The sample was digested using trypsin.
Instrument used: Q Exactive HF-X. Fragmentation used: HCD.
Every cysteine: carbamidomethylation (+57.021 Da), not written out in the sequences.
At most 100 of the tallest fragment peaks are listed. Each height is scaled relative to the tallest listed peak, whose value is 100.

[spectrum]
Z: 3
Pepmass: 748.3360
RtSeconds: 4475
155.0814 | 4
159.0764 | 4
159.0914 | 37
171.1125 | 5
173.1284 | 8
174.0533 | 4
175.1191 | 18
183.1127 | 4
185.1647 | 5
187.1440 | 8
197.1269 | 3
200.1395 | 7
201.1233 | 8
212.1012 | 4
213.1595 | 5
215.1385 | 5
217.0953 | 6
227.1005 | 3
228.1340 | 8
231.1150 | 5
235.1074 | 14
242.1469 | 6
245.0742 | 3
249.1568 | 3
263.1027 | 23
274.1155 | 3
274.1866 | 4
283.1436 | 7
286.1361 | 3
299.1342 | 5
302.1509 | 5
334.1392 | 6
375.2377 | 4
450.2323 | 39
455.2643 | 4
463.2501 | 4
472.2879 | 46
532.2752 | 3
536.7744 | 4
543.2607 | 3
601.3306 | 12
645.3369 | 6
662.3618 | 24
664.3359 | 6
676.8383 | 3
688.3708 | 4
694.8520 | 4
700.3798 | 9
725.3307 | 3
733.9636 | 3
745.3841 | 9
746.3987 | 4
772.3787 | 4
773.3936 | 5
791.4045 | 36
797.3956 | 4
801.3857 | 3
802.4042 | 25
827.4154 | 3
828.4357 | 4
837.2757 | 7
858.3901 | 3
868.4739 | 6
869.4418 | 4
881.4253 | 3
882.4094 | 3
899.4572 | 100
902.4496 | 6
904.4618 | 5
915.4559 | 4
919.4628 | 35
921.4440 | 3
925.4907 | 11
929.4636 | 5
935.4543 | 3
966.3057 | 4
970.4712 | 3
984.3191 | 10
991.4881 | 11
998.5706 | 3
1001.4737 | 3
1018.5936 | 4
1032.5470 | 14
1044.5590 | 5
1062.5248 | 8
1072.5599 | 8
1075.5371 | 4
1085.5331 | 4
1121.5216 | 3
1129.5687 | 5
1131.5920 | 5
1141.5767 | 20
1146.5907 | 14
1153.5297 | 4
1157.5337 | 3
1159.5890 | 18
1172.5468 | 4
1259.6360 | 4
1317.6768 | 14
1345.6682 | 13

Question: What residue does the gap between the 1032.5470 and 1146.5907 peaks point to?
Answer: Taking the difference yields 114.0437, in agreement with asparagine (N), residue mass 114.0429.

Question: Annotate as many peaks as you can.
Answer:
- 175.1191: y_1 +R
- 274.1866: y_2 +V
- 375.2377: y_3 +T
- 472.2879: y_4 +P
- 662.3618: y_5 +W[Trp->Kynurenin]
- 791.4045: y_6 +E
- 919.4628: y_7 +Q
- 1032.5470: y_8 +L
- 1146.5907: y_9 +N
- 263.1027: b_2 +FD
- 334.1392: b_3 +A
- 984.3191: b_9
- 455.2643: y_4-NH3
- 228.1340: y_4-NH3^2
- 645.3369: y_5-NH3
- 773.3936: y_6-H2O
- 1129.5687: y_9-NH3
- 694.8520: y_11-H2O^2
- 966.3057: b_9-H2O
- 235.1074: a_2
- 159.0914: imm(W)

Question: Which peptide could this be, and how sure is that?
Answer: FDASDEDGM[Oxidation]INLQEW[Trp->Kynurenin]PTVR
Match confidence: 90%
Runners-up: none

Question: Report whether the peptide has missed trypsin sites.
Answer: There are none.